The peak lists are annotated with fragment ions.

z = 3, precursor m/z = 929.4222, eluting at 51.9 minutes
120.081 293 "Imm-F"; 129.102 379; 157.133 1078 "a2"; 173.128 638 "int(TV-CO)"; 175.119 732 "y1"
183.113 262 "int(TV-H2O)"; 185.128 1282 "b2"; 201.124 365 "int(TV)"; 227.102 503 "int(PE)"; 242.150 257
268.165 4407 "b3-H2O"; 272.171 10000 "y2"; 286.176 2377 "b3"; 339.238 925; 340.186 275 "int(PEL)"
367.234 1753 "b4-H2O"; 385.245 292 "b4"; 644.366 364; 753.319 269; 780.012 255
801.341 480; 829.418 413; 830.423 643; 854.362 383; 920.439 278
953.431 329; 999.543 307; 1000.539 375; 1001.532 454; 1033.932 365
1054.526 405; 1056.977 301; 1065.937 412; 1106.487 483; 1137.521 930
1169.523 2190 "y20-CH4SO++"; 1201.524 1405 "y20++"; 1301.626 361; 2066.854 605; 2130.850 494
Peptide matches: {"ALTVPELTQQMFDSKNM(ox)M(ox)AAC(cam)DPR": 0.25, "ALTVPELTQQM(ox)FDSKNM(ox)MAAC(cam)DPR": 0.15, "ALTVPELTQQM(ox)FDSKNMM(ox)AAC(cam)DPR": 0.15}

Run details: The sample was digested using trypsin. Peptide fragmentation: HCD.